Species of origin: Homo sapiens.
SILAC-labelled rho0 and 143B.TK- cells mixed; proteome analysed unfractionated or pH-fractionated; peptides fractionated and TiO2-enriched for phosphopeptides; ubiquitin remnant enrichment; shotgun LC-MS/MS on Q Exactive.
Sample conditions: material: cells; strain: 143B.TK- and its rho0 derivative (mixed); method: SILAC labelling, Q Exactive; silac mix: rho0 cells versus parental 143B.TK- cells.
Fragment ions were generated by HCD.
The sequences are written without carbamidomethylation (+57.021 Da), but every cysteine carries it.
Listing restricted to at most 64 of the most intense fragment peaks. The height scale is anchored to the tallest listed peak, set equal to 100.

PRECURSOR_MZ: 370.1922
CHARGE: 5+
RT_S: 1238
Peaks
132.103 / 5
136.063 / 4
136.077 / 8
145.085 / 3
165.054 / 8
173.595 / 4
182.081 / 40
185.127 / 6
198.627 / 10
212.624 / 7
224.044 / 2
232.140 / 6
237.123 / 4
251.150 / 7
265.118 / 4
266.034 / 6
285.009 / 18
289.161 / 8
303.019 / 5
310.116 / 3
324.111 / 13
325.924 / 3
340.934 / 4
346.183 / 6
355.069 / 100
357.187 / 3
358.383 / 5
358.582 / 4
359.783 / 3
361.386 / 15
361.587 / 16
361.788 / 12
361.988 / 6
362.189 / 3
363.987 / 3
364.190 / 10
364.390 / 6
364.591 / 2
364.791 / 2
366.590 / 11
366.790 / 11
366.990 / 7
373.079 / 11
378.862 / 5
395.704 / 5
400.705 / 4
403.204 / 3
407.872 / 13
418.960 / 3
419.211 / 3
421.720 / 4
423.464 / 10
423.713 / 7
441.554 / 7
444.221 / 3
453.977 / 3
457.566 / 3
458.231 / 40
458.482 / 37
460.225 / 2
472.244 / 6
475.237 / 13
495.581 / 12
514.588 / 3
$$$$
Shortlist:
1) [Gln->pyro-Glu]-QRRTTSSSTRRSGGGGGR (prob. 99%)
Mods: cyclisation to pyroglutamate on the N-terminus; Calculated mass: 1845.9266 Da; Error: -1.1 ppm; Bond coverage: 11 of 17; Protein match: Keratin, type II cytoskeletal 1 (KRT1, P04264); Protein positions: 28-45; Observed mass: 1845.925 Da
Peak annotations:
m/z 232.140: y2
m/z 289.161: y3
m/z 145.085: y3^2
m/z 346.183: y4
m/z 173.595: y4^2
m/z 403.204: y5
m/z 460.225: y6
m/z 378.862: y12^3
m/z 407.872: y13^3
m/z 441.554: y14^3
m/z 475.237: y15^3
m/z 212.624: b3^2
m/z 357.187: b6^2
m/z 400.705: b7^2
m/z 444.221: b8^2
m/z 421.720: y9-NH3^2
m/z 472.244: y10-NH3^2
m/z 366.590: precursor-H2O^5
m/z 366.790: precursor-NH3^5
m/z 366.990: precursor-NH3^5 M+1